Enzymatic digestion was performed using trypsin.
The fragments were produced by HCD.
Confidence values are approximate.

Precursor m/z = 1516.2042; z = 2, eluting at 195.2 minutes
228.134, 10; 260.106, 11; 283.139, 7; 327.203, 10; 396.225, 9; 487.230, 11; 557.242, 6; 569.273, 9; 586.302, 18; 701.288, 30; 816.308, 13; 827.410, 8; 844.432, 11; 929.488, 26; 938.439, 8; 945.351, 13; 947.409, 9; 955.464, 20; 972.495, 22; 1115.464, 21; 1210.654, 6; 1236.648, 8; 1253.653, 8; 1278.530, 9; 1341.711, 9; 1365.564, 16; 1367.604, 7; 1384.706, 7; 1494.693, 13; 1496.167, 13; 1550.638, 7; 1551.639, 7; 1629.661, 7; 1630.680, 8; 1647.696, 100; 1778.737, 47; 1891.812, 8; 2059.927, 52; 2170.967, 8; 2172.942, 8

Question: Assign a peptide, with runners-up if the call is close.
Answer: LNVC[Carbamidomethyl]VSK[Carbamyl]QPAIMPGQSYGLEDGSC[Carbamidomethyl]SYK
Estimated confidence: near certain

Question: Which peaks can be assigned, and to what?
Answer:
228.134 → b2
260.106 → int. VC[Carbamidomethyl]
283.139 → int. PGQ
327.203 → b3
487.230 → b4
557.242 → y4
569.273 → b5-NH3
586.302 → b5
701.288 → y6
816.308 → y7
827.410 → b7-NH3
844.432 → b7
945.351 → y8
955.464 → b8-NH3
972.495 → b8
1115.464 → y10
1236.648 → b11-NH3
1253.653 → b11
1278.530 → y11
1365.564 → y12
1384.706 → b12
1550.638 → y14
1551.639 → y14 isotope
1630.680 → y15-NH3
1647.696 → y15
1778.737 → y16
1891.812 → y17
2059.927 → y19

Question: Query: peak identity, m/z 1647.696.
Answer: m/z 1647.696 is assigned as y15, that is, the last 15 residues (PGQSYGLEDGSCSYK), charge 1+.

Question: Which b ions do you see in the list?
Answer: b2, b3, b4, b5, b7, b8, b11 and b12.

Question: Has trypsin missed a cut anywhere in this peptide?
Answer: Zero missed sites.